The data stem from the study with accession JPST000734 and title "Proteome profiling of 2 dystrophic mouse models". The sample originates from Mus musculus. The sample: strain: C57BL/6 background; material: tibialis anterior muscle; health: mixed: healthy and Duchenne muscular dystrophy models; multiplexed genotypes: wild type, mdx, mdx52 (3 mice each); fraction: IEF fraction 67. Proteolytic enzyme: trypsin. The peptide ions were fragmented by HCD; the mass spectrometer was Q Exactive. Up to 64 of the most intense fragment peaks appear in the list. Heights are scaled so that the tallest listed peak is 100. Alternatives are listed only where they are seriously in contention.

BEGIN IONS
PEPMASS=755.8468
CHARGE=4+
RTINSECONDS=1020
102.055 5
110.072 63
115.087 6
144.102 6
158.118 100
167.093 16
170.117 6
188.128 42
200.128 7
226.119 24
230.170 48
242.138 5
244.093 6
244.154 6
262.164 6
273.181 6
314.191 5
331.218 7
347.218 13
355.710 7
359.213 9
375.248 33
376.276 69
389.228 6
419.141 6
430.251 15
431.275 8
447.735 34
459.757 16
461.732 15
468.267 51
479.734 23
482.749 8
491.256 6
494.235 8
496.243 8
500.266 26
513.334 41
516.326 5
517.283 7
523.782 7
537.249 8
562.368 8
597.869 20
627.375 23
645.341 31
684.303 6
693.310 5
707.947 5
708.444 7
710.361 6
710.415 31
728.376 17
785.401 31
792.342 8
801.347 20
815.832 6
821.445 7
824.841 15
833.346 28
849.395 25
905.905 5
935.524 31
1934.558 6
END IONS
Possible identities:
#1 (tmt)-EASQM(ox)GHSSSSDTDINEPQM(ox)NHK(tmt) (prob. 99%)
Modifications: a TMT 6/10/11-plex tag on the N-terminus, oxidation on M5, oxidation on M20 and a TMT 6/10/11-plex tag on K23 | Calculated monoisotopic mass: 3019.3653 Da | Bond coverage: 11 of 22 | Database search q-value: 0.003 | Precursor neutral mass: 3019.358 Da | Order taken from the database: M5-G6, H7-S8, S9-D14, I15-E17, P18-M20
Fragment annotation: 102.055 (E immonium) | 110.072 (H immonium) | 230.170 (tag ion) | 314.191 (y(3)++) | 331.218 (a(1)) | 359.213 (b(1)) | 376.276 (y(1)) | 419.141 (internal SDTD) | 430.251 (b(2)) | 468.267 (y(6)-CH4SO++) | 500.266 (y(6)++) | 513.334 (y(2)) | 517.283 (b(3)) | 537.249 (b(8)++) | 627.375 (y(3)) | 645.341 (b(4)) | 710.415 (y(4)-CH4SO) | 728.376 (b(5)-CH4SO) | 785.401 (b(6)-CH4SO) | 824.841 (b(14)-NH3++) | 833.346 (b(14)++) | 849.395 (b(6)) | 935.524 (y(6)-CH4SO)